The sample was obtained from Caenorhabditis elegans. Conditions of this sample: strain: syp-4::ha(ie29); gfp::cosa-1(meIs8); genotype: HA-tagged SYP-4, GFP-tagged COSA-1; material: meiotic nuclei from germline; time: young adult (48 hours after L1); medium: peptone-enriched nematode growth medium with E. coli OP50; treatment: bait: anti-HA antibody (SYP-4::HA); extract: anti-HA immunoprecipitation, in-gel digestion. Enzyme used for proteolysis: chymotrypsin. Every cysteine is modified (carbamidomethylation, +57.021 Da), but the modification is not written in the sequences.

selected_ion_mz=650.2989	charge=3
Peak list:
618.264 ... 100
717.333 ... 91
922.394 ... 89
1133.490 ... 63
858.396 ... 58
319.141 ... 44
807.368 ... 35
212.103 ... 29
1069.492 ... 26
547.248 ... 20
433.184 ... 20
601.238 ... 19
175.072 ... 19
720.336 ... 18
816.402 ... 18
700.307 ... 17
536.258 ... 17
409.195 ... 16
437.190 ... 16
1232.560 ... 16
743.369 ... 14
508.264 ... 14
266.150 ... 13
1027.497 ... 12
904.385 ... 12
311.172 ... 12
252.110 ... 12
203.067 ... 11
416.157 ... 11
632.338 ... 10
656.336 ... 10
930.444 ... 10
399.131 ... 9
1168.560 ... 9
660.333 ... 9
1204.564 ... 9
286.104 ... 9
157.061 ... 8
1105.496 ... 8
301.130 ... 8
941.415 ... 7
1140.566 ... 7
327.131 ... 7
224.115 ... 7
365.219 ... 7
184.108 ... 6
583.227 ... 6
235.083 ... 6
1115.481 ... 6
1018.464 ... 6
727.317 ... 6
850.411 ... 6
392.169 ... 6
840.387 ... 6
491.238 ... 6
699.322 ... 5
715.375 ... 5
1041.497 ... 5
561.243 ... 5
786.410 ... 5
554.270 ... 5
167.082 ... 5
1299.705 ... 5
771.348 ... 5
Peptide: DSTSRIM[Oxidation]DPNVVGQNHY
Match confidence: 99%
Could also be: none
PTMs: oxidation on M7
Elemental formula: C80H125N25O30S
Error: +0.2 ppm
Matched intensity: 80%
Bonds covered: 12 of 16
Source protein: ATP synthase subunit beta, mitochondrial (atp-2, P46561)
Taxon: Caenorhabditis elegans
Precursor neutral mass: 1947.875 Da
Residues whose order the peaks leave open: D1-S2, T3-R5, H16-Y17
What each peak is:
ion	m/z
a2	175.072
int PN-CO	184.108
b2	203.067
int PN	212.103
int NH-CO	224.115
int NH	252.110
b3-H2O	286.104
y2-H2O	301.130
int PNV	311.172
y2	319.141
int DPN	327.131
y3-NH3	416.157
y3	433.184
int GQNH	437.190
b5	547.248
y4	561.243
y5-NH3	601.238
y5	618.264
a6	632.338
b6	660.333
y6-NH3	700.307
y6	717.333
b7-CH4SO	743.369
b7	807.368
y7	816.402
b8-CH4SO	858.396
b8-H2O	904.385
b8	922.394
y8	930.444
y9	1027.497
b10-CH4SO	1069.492
a10	1105.496
b10-H2O	1115.481
b10	1133.490
b11-CH4SO	1168.560
a11	1204.564
b11	1232.560